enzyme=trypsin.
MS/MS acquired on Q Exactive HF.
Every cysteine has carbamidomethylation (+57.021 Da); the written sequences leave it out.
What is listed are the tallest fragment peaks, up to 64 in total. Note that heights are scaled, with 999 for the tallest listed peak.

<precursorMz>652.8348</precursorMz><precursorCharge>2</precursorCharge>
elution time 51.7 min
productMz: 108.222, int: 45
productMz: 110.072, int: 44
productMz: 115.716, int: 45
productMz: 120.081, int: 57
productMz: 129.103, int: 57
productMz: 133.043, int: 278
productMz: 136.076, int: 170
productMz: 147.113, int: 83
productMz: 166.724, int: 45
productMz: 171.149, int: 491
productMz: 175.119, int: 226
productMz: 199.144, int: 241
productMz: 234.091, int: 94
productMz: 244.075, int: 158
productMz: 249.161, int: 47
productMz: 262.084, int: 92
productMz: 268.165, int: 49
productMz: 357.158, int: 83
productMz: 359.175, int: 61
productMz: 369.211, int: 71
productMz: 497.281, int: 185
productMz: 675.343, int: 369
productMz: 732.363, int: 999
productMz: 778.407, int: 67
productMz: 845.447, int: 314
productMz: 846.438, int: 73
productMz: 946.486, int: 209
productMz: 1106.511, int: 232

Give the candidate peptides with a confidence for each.
VVCTIGPSTNTR
Posterior probability: 0.99

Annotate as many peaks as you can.
732.363  y(7)
171.149  a(2)
675.343  y(6)
845.447  y(8)
133.043  Imm-C(cam)
199.144  b(2)
175.119  y(1)
946.486  y(9)
244.075  int(CT-H2O)
234.091  int(CT-CO)
262.084  int(CT)
369.211  int(TIGP)
359.175  b(3)
268.165  int(IGP)

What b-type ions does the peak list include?
b2 and b3.

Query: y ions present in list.
y1, y6, y7, y8 and y9.

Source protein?
Pyruvate kinase (LOC100818193, I1LDJ1), residues 110 to 121 (not unique: other genes encoding it, 1).

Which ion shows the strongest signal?
The peak at m/z 732.363 belongs to y(7), i.e. the last 7 residues (GPSTNTR), charge 1+.